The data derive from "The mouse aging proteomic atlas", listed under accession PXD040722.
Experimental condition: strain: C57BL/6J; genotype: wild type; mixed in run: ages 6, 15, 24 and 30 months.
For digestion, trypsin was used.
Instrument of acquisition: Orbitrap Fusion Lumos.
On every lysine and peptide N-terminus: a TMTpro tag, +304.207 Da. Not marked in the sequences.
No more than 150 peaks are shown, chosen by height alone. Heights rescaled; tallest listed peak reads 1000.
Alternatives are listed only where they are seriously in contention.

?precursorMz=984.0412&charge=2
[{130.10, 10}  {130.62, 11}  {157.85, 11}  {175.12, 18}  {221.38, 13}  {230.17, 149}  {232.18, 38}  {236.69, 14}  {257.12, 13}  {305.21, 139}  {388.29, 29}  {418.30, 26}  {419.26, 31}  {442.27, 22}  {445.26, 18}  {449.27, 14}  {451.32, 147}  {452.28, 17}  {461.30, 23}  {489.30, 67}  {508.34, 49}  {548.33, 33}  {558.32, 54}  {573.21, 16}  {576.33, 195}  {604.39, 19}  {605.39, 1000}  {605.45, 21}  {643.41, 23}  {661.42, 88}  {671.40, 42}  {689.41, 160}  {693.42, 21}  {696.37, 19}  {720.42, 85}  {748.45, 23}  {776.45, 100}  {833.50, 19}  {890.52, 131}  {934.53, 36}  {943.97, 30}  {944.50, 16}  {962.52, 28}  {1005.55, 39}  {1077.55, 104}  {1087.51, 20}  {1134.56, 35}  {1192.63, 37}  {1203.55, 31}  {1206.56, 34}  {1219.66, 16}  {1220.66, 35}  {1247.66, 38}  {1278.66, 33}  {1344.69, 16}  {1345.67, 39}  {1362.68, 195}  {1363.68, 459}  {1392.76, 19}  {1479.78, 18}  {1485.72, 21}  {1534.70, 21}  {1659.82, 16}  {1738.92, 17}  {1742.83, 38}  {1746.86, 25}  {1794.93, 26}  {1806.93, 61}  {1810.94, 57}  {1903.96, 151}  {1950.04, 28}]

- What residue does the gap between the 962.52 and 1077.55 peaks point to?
  A difference of 115.03 is observed; it matches aspartate (D), residue mass 115.03.

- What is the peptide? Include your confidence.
  PSSISWDGLDPGK
Est. probability: 99%
Alternatives: -

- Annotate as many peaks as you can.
  451.32	y_1 +K
508.34	y_2 +G
605.39	y_3 +P
720.42	y_4 +D
833.50	y_5 +L
890.52	y_6 +G
1005.55	y_7 +D
1278.66	y_9 +SW
696.37	y_10^2+ +I
489.30	b_2 +PS
576.33	b_3 +S
689.41	b_4 +I
776.45	b_5 +S
962.52	b_6 +W
1077.55	b_7 +D
1134.56	b_8 +G
1247.66	b_9 +L
1362.68	b_10 +D
558.32	b_3-18
671.40	b_4-18
461.30	a_2
548.33	a_3
661.42	a_4
748.45	a_5
934.53	a_6
1219.66	a_9
305.21	tag ion